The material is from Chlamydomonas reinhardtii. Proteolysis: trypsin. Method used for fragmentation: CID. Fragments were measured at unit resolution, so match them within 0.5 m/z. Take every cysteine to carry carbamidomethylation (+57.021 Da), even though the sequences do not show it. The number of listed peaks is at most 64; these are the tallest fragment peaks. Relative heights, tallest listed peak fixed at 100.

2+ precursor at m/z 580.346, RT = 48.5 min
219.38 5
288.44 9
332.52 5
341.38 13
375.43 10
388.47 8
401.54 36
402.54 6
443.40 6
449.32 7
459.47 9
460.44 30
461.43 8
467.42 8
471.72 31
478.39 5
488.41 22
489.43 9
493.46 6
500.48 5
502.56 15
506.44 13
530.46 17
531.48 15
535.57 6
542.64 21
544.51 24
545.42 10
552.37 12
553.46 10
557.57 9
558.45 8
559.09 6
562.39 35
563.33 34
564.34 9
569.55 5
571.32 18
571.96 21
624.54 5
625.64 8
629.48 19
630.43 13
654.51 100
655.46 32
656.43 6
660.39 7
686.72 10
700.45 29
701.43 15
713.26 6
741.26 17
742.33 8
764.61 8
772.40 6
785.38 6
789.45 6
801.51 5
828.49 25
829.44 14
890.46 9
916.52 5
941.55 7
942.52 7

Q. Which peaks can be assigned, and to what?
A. 388.47 is y4, 443.40 is b4-NH3, 459.47 is y5, 460.44 is b4, 461.43 is b4 iso1, 471.72 is y10^2, 530.46 is y6, 571.32 is prec-H2O^2, 629.48 is y7, 700.45 is y8, 772.40 is b8, 801.51 is a9, 828.49 is y9, 941.55 is y10

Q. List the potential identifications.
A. FAIQAVAAGLAK
Chance of being right: 99%
Alternative assignments: none found

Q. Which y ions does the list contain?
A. y4, y5, y6, y7, y8, y9 and y10.

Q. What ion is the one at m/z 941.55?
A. m/z: 941.55 | Ion: y10 | Description: the last 10 residues (IQAVAAGLAK), charge 1+

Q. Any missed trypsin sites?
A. It has none.